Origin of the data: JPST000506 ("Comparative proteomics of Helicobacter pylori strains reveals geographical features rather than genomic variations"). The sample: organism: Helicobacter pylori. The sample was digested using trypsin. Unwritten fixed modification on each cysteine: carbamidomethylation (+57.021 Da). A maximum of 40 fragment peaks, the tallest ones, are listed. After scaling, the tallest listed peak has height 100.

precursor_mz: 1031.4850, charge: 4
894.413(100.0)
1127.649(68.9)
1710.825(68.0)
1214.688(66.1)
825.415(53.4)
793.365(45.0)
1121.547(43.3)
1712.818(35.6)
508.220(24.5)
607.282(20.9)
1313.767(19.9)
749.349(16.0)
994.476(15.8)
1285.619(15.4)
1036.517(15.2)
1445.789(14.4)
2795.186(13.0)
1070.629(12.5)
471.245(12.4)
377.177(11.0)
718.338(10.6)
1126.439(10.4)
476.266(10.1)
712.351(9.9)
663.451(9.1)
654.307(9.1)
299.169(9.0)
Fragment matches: y3 377.177, y4 508.220, y5 607.282, b6 712.351, PESLYQ internal 718.338, y6 793.365, b7 825.415, y7 894.413, b9 1036.517, y9 1121.547, y14 1710.825
Peptide call: RDPQTNLPNPDMVWDFWSNVPESLYQVTWVMSDR
Posterior probability: 0.90
Mods: none
Theoretical neutral mass: 4121.9040 Da
Precursor error: +1.7 ppm
Bonds covered: 10 of 33
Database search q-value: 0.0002
Protein match: Catalase (katA, Q9ZKX5)
Position in protein: 151-184
Taxon: Helicobacter pylori
Order taken from the database: R1-N6, P8-N9, P10-V20, P21-Y25, Q26-V27, S32-R34
Probably mixed in: DLIEFMVSGPVVVMVLEGK, 2+, precursor 1031.55. Ions: b4 471.245, b6 749.349, y10 1070.629, y11 1127.649, y12 1214.688